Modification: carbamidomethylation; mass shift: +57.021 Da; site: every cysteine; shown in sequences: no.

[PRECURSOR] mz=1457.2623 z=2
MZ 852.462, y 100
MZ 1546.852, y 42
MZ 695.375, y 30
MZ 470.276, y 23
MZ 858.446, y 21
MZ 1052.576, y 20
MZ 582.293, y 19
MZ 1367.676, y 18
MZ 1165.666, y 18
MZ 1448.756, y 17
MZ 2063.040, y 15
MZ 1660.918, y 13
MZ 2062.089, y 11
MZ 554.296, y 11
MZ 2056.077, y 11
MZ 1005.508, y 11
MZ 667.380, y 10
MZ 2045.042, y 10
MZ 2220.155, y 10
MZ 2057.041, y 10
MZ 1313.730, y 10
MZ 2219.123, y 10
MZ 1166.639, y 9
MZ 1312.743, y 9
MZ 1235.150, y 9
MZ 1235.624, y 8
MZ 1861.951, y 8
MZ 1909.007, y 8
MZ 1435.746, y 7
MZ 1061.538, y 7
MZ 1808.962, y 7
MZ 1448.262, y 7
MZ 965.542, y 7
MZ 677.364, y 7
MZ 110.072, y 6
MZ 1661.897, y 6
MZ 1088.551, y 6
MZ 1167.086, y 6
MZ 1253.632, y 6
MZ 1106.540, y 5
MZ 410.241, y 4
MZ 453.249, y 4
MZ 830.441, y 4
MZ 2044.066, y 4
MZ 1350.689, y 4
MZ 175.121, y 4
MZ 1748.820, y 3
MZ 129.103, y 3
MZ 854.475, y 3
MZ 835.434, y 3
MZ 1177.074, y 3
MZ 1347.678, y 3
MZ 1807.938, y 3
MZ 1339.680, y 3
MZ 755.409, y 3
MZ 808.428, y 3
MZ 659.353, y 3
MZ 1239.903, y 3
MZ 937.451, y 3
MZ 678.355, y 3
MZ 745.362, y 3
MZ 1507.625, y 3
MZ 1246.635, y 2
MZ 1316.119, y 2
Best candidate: LTTEHLYFTFNPHFISLPPSTPPTR
Certainty: 99%
Mods: none | Calculated monoisotopic mass: 2912.4861 Da | Bond coverage: 16 of 24 | From protein: Butyrophilin-like protein 3 (BTNL3, Q6UXE8) | Residues: 382-406 | Neutral mass: 2912.510 Da | Residues the ladder does not order: L1-E4, P12-H13, P19-T21, P22-T24
Ions assigned: imm(H) (110.072); y1 (175.121); y4-NH3 (453.249); y4 (470.276); y5-NH3 (554.296); b5 (582.293); a6 (667.380); b6-H2O (677.364); b6 (695.375); y7 (755.409); a7 (830.441); y8-NH3 (835.434); y8 (852.462); b7 (858.446); y9 (965.542); b8 (1005.508); y10 (1052.576); b9-H2O (1088.551); b9 (1106.540); y11 (1165.666); y21 2+ (1235.150); b10-H2O (1235.624); b10 (1253.632); y12 (1312.743); a11 (1339.680); b11 (1367.676); precursor-H2O 2+ (1448.262); precursor-NH3 2+ (1448.756); y14 (1546.852); y15 (1660.918); y16 (1807.938); b15 (1861.951); y17 (1909.007); b17-H2O (2044.066); b17-NH3 (2045.042); y18 (2056.077); b17 (2062.089); y19 (2219.123)

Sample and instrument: Species sampled: Homo sapiens. Peptides were produced with trypsin as the protease. The method of fragmentation was HCD.